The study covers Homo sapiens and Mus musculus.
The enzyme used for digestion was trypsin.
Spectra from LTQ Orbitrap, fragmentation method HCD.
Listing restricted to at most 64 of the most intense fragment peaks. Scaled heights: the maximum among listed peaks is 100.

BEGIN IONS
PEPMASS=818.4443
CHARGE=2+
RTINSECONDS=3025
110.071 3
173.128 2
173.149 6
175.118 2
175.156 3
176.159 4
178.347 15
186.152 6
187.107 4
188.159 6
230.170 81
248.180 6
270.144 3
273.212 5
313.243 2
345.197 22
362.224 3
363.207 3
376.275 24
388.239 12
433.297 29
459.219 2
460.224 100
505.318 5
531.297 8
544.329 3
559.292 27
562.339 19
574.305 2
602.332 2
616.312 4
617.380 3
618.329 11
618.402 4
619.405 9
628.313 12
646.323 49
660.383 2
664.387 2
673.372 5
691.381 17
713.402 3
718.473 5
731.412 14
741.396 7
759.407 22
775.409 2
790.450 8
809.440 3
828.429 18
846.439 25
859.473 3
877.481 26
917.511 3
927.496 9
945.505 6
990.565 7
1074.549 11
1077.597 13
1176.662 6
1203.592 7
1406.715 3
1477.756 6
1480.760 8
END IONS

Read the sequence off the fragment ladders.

Neutral mass 1634.874 Da (precursor m/z 818.4443, 2+).

Series: y; read from: C-terminus; start: water plus a proton (19.018):
y1 376.275: +357.257 = K(+229.16)
y2 433.297: +57.022 = G
y3 562.339: +129.042 = E
y4 691.381: +129.042 = E
y5 790.450: +99.069 = V
y6 877.481: +87.031 = S
y7 990.565: +113.084 = L/I
y8 1077.597: +87.032 = S
y9 1176.662: +99.065 = V
Spacing between the final y ion and MH+: 459.22 = tentatively D + D, after taking off the terminal +229.16

b series, read from the N-terminus, beginning at a proton (1.007):
b1 345.197: +344.190 = D with the terminal +229.16
b2 460.224: +115.027 = D
b3 559.292: +99.068 = V
b4 646.323: +87.031 = S
b5 759.407: +113.084 = L/I
b6 846.439: +87.032 = S
b7 945.505: +99.066 = V
b8 1074.549: +129.044 = E
b9 1203.592: +129.043 = E
Gap from the last b ion to MH+ - H2O: 414.28 = tentatively G + K(+229.16), order unknown

So the match is (+229.16)-DDVSISVEEGK(+229.16), and its mass works out to 1634.877 Da. The ladders do not distinguish L from I.

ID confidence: 99%
Labelled peaks:
m/z 376.275: y1
m/z 433.297: y2
m/z 562.339: y3
m/z 691.381: y4
m/z 790.450: y5
m/z 877.481: y6
m/z 990.565: y7
m/z 1077.597: y8
m/z 1176.662: y9
m/z 345.197: b1
m/z 460.224: b2
m/z 559.292: b3
m/z 646.323: b4
m/z 759.407: b5
m/z 846.439: b6
m/z 945.505: b7
m/z 1074.549: b8
m/z 1203.592: b9
m/z 544.329: y3-H2O
m/z 673.372: y4-H2O
m/z 859.473: y6-H2O
m/z 628.313: b4-H2O
m/z 741.396: b5-H2O
m/z 828.429: b6-H2O
m/z 927.496: b7-H2O
m/z 531.297: a3
m/z 618.329: a4
m/z 731.412: a5
m/z 917.511: a7
m/z 809.440: precursor-H2O^2
m/z 187.107: internal VS
m/z 230.170: tag ion